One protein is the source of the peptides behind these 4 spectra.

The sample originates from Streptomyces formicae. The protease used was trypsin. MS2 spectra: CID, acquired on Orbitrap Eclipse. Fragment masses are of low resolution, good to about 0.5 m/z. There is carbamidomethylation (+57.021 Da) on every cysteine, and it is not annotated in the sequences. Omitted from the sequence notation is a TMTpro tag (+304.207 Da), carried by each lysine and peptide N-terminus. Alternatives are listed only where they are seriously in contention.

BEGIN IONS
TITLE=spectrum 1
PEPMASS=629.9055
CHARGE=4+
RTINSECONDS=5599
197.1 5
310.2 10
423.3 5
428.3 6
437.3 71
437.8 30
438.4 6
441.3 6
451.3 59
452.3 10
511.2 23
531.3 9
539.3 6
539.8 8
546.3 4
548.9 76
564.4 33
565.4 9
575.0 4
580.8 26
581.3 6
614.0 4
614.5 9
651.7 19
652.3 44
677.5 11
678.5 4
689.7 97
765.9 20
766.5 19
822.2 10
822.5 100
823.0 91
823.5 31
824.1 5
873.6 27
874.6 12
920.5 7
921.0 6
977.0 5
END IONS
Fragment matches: y(1) 451.3, y(2) 564.4, y(3) 677.5, y(5) 873.6, y(5)(2+) 437.3, b(3)(2+) 441.3, b(6)(2+) 575.0, b(10)(2+) 765.9, b(11)(2+) 822.5, b(13)(2+) 920.5, b(14)(2+) 977.0, y(1) isotope 452.3, y(2) isotope 565.4, y(3) isotope 678.5, y(5) isotope 874.6
Interpretation: SGKPLGPLDGIPVLLK
Confidence: 99%
Alternative assignments: -

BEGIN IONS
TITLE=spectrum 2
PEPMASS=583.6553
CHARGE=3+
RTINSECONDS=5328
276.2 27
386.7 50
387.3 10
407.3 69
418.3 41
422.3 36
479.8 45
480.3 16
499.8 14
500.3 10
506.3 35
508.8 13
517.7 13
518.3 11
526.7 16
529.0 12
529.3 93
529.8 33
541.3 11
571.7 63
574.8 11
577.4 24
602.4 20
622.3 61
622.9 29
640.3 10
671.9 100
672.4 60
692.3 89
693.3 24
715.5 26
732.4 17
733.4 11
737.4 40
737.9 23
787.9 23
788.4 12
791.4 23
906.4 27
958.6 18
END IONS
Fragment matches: y(2) 276.2, y(3) 407.3, y(4) 506.3, y(5) 577.4, y(6) 692.3, y(7) 791.4, y(8) 906.4, y(10)(2+) 517.7, b(1) 418.3, b(3) 602.4, b(4) 715.5, b(7) 958.6, b(7)(2+) 479.8, b(8)(2+) 529.3, b(10)(2+) 622.3, b(11)(2+) 671.9, b(12)(2+) 737.4, b(13)(2+) 787.9, y(10)-18(2+) 508.8, y(6) isotope 693.3
Interpretation: LPSLGADVDAVMTR
Confidence: 99%
Alternative assignments: -

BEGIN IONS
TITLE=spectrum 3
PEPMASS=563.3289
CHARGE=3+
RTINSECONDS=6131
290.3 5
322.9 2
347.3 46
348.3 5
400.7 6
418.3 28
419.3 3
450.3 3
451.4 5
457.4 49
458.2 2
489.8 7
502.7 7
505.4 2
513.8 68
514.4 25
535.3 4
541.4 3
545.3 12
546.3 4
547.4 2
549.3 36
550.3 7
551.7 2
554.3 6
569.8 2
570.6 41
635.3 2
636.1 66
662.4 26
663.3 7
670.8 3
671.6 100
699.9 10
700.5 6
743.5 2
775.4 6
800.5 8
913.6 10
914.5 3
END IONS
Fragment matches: y(2) 290.3, y(3) 347.3, y(4) 418.3, y(5) 549.3, y(6) 662.4, y(7) 775.4, b(4) 743.5, b(5) 800.5, b(6) 913.6, b(6)(2+) 457.4, b(7)(2+) 513.8, b(8)(2+) 570.6, b(9)(2+) 636.1, b(10)(2+) 671.6, b(11)(2+) 699.9, y(4) isotope 419.3, y(5) isotope 550.3, y(6) isotope 663.3, b(6) isotope 914.5
Interpretation: ELPVGLLLMAGDR
Confidence: 99%
Alternative assignments: -

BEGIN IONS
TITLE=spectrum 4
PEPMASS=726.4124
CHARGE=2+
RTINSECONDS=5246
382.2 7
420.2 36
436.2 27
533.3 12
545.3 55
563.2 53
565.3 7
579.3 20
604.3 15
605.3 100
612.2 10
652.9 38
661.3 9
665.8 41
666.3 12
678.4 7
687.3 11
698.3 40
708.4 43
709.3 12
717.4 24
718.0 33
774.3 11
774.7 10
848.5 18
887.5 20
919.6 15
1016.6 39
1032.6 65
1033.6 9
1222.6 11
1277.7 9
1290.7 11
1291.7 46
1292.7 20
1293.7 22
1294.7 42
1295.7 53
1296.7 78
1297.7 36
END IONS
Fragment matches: y(3) 436.2, y(4) 565.3, y(5) 678.4, y(7) 848.5, y(8) 919.6, y(9) 1032.6, b(1) 420.2, b(2) 533.3, b(3) 604.3, b(6) 887.5, b(7) 1016.6, b(9) 1277.7, b(4) or y(5)-17 661.3, b(5) or y(6)-17 774.3, p-18(2+) 717.4, y(9) isotope 1033.6
Interpretation: DLAGLIEFNR
Confidence: 99%
Alternative assignments: -

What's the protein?
N-carbamoylputrescine amidase (KY5_6137c, A0A291QI86).

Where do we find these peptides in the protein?
SGKPLGPLDGIPVLLK (49-64), LPSLGADVDAVMTR (246-259), DLAGLIEFNR (310-319), ELPVGLLLMAGDR (419-431).

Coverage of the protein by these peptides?
53 out of 464 residues (11%).